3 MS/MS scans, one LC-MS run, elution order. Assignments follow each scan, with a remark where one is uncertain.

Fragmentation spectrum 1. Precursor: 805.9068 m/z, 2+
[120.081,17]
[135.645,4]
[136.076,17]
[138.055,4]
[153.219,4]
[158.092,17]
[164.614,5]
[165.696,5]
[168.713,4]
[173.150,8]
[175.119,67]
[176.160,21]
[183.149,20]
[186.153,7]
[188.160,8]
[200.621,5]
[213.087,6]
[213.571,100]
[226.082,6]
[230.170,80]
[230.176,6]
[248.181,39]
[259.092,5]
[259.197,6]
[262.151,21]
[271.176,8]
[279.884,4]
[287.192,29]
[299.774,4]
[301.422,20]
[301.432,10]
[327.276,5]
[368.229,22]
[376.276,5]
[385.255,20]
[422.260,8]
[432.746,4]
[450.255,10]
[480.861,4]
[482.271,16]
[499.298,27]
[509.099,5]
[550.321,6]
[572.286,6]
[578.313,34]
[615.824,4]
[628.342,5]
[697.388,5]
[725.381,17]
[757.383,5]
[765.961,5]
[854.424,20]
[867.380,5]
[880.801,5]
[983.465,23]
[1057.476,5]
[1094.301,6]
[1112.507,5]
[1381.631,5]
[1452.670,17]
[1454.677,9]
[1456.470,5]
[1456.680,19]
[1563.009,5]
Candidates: {"[TMT6plex]-GYQFEEENPLR": "99%"}
Monoisotopic mass: 1609.7939 Da
Share of listed intensity explained: 52%
Measured neutral mass: 1609.799 Da
Peak annotations: 175.119 (y(1)) | 385.255 (y(3)) | 499.298 (y(4)) | 628.342 (y(5)) | 757.383 (y(6)) | 287.192 (b(1)) | 450.255 (b(2)) | 578.313 (b(3)) | 725.381 (b(4)) | 854.424 (b(5)) | 983.465 (b(6)) | 1112.507 (b(7)) | 158.092 (y(1)-NH3) | 271.176 (y(2)-NH3) | 368.229 (y(3)-NH3) | 482.271 (y(4)-NH3) | 259.197 (a(1)) | 422.260 (a(2)) | 550.321 (a(3)) | 697.388 (a(4)) | 259.092 (int EE) | 120.081 (immonium F) | 136.076 (immonium Y) | 230.170 (intact tag)

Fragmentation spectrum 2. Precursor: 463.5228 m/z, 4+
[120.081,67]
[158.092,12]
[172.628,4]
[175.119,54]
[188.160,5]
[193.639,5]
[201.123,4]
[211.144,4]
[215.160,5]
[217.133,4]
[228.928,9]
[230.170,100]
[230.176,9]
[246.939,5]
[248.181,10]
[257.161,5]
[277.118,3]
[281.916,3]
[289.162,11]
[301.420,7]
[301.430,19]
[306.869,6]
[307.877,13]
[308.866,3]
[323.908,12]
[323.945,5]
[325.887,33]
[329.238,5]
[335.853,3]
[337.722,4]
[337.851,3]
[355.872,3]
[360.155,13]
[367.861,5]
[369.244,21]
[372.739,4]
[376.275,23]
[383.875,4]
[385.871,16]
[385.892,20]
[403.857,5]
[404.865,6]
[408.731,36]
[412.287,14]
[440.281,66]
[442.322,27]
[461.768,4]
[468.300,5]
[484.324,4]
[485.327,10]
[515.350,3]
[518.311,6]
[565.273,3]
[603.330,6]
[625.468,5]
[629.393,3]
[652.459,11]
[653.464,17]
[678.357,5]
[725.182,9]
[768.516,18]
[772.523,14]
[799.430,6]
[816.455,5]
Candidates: {"[TMT6plex]-RAPFDLFENRK[TMT6plex]": "75%"}
Measured neutral mass: 1850.062 Da
Peak annotations: 376.275 (y(1)) | 461.768 (y(5) 2+) | 518.311 (y(6) 2+) | 193.639 (b(1) 2+) | 816.455 (b(5)) | 408.731 (b(5) 2+) | 603.330 (b(8) 2+) | 515.350 (y(2)-NH3) | 629.393 (y(3)-NH3) | 440.281 (b(2)-NH3) | 799.430 (b(5)-NH3) | 360.155 (int PFD) | 120.081 (immonium F) | 230.170 (intact tag)

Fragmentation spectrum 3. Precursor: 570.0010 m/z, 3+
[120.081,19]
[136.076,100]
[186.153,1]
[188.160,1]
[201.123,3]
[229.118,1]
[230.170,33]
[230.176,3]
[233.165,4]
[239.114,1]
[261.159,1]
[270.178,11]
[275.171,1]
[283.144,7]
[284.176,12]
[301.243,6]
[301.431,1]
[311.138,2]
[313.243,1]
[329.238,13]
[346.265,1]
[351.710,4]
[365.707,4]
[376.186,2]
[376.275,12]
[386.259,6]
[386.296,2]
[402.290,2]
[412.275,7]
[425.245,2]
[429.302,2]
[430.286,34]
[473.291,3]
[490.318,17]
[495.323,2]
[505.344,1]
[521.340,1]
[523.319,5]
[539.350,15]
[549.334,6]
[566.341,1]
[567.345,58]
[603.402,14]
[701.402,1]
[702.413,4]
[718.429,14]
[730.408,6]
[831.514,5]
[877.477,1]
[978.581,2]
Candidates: {"[TMT6plex]-VTHYFIDLNK[TMT6plex]": "99%"}
Monoisotopic mass: 1706.9761 Da
Share of listed intensity explained: 90%
Measured neutral mass: 1706.981 Da
Peak annotations: 376.275 (y(1)) | 490.318 (y(2)) | 603.402 (y(3)) | 718.429 (y(4)) | 831.514 (y(5)) | 978.581 (y(6)) | 329.238 (b(1)) | 430.286 (b(2)) | 567.345 (b(3)) | 284.176 (b(3) 2+) | 730.408 (b(4)) | 365.707 (b(4) 2+) | 877.477 (b(5)) | 473.291 (y(2)-NH3) | 701.402 (y(4)-NH3) | 412.275 (b(2)-H2O) | 549.334 (b(3)-H2O) | 275.171 (b(3)-H2O 2+) | 301.243 (a(1)) | 402.290 (a(2)) | 539.350 (a(3)) | 702.413 (a(4)) | 201.123 (int ID-CO) | 229.118 (int ID) | 233.165 (int FI-CO) | 239.114 (int TH) | 261.159 (int FI) | 283.144 (int YF-CO) | 311.138 (int YF) | 376.186 (int FID) | 120.081 (immonium F) | 136.076 (immonium Y) | 230.170 (intact tag)

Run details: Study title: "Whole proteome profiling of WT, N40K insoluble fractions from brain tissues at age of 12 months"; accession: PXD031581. The origin of the sample is Mus musculus. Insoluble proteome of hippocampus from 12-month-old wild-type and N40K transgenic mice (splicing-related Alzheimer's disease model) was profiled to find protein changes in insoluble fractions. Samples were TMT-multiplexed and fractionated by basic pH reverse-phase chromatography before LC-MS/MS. Recorded for this sample: run type: fraction series; material: hippocampus; time: 12 months of age; extract: RIPA-insoluble fraction (8 M urea, 2% SDS); tmt mix: wild type and N40K transgenic; fraction: 28. Proteolysis was carried out with trypsin. MS/MS on Q Exactive HF, fragmentation by HCD.